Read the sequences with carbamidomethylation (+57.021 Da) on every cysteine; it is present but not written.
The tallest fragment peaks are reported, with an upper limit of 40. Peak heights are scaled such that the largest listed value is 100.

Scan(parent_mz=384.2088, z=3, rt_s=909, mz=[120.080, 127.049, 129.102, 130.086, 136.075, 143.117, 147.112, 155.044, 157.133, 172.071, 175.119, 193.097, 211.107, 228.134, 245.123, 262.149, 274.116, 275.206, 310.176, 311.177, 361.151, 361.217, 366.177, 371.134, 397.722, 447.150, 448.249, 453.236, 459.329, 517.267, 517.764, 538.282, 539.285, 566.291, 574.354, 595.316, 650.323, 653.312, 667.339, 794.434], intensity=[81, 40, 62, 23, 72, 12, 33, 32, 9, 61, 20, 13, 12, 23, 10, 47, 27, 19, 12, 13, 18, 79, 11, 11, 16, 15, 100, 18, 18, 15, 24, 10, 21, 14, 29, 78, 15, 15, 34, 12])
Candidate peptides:
- VQEGYDALKK | 99%
Monoisotopic mass: 1149.6030 Da | Precursor mass error: +1.4 ppm | Neutral mass: 1149.605 Da | Stretches of unproven order: V1-Q2, G4-Y5, A7-L8
Fragment assignments: 147.112 = y1, 275.206 = y2, 459.329 = y4, 574.354 = y5, 794.434 = y7, 397.722 = y7(2+), 228.134 = b2, 129.102 = y1-H2O, 130.086 = y1-NH3, 453.236 = y8-H2O(2+), 517.267 = y9-H2O(2+), 517.764 = y9-NH3(2+), 211.107 = b2-NH3, 136.075 = Y immonium

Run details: Sample: Caenorhabditis elegans. The protease here was trypsin. Spectra were acquired by HCD fragmentation; the instrument was Orbitrap Exploris 480.